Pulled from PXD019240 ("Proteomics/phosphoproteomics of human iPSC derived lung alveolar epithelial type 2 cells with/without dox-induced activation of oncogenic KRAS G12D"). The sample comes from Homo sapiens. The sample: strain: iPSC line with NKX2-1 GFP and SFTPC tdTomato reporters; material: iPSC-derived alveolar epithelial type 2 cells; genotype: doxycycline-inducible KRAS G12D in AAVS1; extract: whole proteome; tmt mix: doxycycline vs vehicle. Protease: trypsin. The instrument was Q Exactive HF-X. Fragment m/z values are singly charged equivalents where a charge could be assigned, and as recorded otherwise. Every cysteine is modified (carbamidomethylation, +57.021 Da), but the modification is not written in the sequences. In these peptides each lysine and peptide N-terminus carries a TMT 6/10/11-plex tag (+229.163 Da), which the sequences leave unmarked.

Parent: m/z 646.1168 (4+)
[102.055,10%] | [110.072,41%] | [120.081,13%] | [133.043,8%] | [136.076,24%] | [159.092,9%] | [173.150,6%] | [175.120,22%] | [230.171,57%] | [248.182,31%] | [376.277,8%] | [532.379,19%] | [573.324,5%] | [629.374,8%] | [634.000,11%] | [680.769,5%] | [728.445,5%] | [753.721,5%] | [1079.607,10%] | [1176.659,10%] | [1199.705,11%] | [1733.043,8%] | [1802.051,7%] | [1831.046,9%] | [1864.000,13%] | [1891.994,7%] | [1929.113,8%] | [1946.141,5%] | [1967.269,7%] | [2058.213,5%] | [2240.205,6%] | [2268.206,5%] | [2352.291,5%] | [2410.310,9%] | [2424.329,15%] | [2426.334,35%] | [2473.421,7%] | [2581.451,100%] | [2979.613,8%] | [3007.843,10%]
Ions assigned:
- parent, 2581.45
- intact tag, 230.17
- Y immonium, 136.08
- y(1), 175.12
- y(2), 532.38
- E immonium, 102.06
Shortlist:
  LNYEENKEESLLEKR (low, 60%)
  another sequence or form (low, 40%)
Neutral mass: 2580.438 Da